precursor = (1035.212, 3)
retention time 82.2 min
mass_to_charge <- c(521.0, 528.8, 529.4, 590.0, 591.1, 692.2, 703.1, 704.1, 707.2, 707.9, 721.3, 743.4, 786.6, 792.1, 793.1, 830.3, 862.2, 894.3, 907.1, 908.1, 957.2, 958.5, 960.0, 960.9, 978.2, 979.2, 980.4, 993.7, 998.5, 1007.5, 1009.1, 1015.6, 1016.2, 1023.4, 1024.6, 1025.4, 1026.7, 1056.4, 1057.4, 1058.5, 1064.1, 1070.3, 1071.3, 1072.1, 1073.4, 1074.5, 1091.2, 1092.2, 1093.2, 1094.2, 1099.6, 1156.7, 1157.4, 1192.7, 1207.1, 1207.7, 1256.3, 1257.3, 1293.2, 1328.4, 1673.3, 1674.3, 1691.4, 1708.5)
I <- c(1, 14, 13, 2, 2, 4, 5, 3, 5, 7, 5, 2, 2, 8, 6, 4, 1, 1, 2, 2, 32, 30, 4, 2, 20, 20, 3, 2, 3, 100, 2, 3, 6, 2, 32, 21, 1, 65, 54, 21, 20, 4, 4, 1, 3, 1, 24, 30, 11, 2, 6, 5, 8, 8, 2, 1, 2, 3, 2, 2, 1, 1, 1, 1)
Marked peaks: y4 = 692.2, y8 = 1056.4, y8^2+ = 528.8, y9^2+ +K[+229.1629] = 707.2, y14^2+ = 958.5, y15^2+ +P = 1007.5, b6 = 721.3, b7 +A = 792.1, b9 +DA = 978.2, b10 +L = 1091.2, b17^2+ = 1024.6, b22^2+ = 1257.3, b6-H2O = 703.1, b9-H2O = 960.0, b18-H2O^2+ or y16^2+ = 1064.1, b6-H2O iso1 = 704.1, b9-H2O iso1 = 960.9, y8 iso1 = 1057.4
Shortlist:
1) [+42.0106]-SDEFSLADALPEQSSAK[+229.1629]PPAVTNTK[+229.1629] | 0.99
Monoisotopic mass: 3102.6127 Da; Matched intensity: 61%; Backbone bonds with an ion: 9 of 24; Protein: MAPK-interacting and spindle-stabilizing protein-like (Mapk1ip1l, Q8BH93); Residues: 2-26; Species: Mus musculus; Order not shown by the fragments: S1-L6, D8-A9, E12-A16, P18-V21, N23-K25

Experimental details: The sample analysed here came from Mus musculus. Proteolytic enzyme: trypsin. Fragment ions were generated by CID. Expect fragment mass errors of up to 0.5 m/z.